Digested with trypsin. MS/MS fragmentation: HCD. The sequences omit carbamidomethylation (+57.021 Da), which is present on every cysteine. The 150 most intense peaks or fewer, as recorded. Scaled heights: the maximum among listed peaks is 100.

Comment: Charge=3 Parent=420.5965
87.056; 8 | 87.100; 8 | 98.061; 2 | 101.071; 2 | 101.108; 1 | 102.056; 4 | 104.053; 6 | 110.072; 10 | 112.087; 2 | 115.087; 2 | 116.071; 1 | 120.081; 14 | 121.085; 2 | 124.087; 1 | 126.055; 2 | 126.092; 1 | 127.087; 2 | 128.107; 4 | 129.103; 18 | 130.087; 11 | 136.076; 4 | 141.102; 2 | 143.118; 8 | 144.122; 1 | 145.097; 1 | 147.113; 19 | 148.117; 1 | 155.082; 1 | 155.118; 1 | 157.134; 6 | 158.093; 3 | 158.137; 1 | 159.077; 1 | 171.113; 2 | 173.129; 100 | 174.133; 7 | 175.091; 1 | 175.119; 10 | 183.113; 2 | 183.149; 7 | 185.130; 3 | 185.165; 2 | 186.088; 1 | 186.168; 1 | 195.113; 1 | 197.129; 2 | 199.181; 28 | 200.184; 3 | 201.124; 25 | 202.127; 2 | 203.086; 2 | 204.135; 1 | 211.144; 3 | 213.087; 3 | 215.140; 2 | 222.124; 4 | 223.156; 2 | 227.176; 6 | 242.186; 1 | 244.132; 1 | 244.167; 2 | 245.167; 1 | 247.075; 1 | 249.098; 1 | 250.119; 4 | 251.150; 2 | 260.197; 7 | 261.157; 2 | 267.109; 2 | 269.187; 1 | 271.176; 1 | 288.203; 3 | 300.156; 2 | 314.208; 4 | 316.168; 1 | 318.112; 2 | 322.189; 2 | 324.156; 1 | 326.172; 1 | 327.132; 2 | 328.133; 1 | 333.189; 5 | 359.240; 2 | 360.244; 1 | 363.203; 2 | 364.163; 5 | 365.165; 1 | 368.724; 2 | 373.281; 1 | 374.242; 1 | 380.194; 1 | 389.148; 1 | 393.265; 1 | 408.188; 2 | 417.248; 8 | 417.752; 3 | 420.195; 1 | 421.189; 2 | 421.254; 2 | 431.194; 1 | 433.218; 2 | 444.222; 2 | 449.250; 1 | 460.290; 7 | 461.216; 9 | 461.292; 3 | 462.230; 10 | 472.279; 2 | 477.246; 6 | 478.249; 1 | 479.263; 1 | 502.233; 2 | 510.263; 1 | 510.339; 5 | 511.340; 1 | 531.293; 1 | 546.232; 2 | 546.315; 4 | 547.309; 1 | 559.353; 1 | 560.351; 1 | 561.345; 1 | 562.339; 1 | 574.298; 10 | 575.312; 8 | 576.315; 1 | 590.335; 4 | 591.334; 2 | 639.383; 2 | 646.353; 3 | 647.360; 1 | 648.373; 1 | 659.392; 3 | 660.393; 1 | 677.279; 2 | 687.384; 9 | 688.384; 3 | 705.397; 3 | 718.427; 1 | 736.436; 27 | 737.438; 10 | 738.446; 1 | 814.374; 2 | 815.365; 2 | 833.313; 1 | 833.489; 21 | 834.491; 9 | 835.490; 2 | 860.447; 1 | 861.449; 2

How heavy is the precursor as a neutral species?
1258.768 Da, the result of (m/z minus 1.00728) times 3.

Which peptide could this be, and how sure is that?
  SLILPPEHILK: high

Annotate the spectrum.
173.129 → a2
199.181 → int LI-CO
736.436 → y6
201.124 → b2
833.489 → y7
147.113 → y1
129.103 → y1-H2O
130.087 → y1-NH3
737.438 → y6 13C
110.072 → Imm-H
574.298 → int PPEHI
834.491 → y7 13C
461.216 → int PPEH
687.384 → int PPEHIL
417.248 → y7(2+)
174.133 → a2 13C
260.197 → y2
183.149 → int LP-CO
227.176 → int LI
477.246 → int PEHI
364.163 → int PEH
510.339 → y4
590.335 → int PEHIL
314.208 → b3
102.056 → Imm-E
417.752 → y7(2+) 13C
211.144 → int LP
200.184 → int LI-CO 13C
688.384 → int PPEHIL 13C
251.150 → int HI
639.383 → y5
368.724 → y6(2+)
267.109 → int EH
183.113 → b2-H2O
835.490 → y7 13C2
591.334 → int PEHIL 13C
223.156 → int HI-CO
202.127 → b2 13C
324.156 → int PPE
249.098 → int EH-H2O
373.281 → y3
380.194 → int EHI
738.446 → y6 13C2
511.340 → y4 13C
718.427 → y6-H2O
148.117 → y1 13C
101.108 → Imm-K
478.249 → int PEHI 13C
242.186 → y2-H2O
195.113 → int PP
365.165 → int PEH 13C

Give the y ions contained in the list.
y1, y2, y3, y4, y5, y6 and y7.